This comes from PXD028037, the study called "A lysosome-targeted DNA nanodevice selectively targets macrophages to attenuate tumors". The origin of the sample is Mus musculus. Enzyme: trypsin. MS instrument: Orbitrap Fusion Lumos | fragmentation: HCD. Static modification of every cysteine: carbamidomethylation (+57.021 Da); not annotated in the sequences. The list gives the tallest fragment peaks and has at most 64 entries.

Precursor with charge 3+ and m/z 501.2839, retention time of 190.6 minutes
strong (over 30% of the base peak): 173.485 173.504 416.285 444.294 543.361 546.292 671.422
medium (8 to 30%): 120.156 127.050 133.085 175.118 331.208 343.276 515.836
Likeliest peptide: GDPVSYVLQVLVGR [fairly high, 90%]
Monoisotopic mass: 1500.8300 Da | Intensity explained: 45% | Cleavages seen: 5 of 13 | Source protein: Fibronectin type III domain-containing protein 3B (Fndc3b, Q6NWW9) | Location: 1085-1098 | Neutral mass: 1500.830 Da | Residues whose order the peaks leave open: G1-L8, V12-G13
Assigned peaks:
- y1, 175.118
- y3, 331.208
- y4, 444.294
- y5, 543.361
- y6, 671.422
- internal PVSYV, 546.292